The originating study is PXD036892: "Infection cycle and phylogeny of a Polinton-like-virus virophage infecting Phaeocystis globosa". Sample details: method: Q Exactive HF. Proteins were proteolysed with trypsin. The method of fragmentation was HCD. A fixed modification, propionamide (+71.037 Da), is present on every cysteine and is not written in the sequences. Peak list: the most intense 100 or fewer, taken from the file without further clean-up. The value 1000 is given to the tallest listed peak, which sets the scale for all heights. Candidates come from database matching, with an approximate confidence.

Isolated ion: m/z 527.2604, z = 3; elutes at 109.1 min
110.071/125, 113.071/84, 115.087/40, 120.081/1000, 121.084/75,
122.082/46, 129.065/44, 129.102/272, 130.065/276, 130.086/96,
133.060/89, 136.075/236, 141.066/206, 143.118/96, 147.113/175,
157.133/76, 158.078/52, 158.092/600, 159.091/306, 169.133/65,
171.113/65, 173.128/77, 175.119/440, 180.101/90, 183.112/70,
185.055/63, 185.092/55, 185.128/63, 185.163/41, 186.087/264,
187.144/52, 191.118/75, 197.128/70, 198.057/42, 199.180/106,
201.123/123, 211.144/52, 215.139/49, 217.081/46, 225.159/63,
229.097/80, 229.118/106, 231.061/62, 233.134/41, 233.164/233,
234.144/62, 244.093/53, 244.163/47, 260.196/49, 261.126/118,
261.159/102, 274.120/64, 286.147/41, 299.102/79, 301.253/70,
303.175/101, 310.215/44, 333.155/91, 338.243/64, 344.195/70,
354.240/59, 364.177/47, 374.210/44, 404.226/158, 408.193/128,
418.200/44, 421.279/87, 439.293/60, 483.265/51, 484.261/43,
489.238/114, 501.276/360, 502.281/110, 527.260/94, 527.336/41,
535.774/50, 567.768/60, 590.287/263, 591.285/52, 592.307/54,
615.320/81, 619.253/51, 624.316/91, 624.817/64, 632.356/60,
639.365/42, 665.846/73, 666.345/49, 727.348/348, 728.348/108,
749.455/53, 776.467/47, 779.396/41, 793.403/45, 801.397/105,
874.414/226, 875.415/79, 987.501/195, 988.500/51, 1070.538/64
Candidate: NAFLM(+15.99)LFHTAQDR
Match confidence: confident, 99%
PTMs: oxidation on M5
Chemical formula: C70H106N20O20S
Monoisotopic mass: 1578.7613 Da
Cleavages seen: 10 of 12
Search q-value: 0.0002
Source protein: Coatomer subunit beta (PANT1444_LOCUS6532, A0A7S0HJB8)
Location: 210-222
Order not shown by the fragments: N1-A2, Q11-D12
Peaks accounted for:
110.071: immonium H
120.081: immonium F
121.084: immonium F M+1
158.092: a2
175.119: y1
186.087: b2
333.155: b3
364.177: y6^2+
374.210: internal LM(+15.99)L
408.193: internal FLM(+15.99)
418.200: y3
489.238: y4
527.260: parent^3+
535.774: y9-CH4SO^2+
567.768: y9^2+
590.287: y5
591.285: y5 M+1
615.320: y10-H2O^2+
624.316: y10^2+
624.817: y10^2+ M+1
727.348: y6
728.348: y6 M+1
874.414: y7
875.415: y7 M+1
987.501: y8
988.500: y8 M+1
1070.538: y9-CH4SO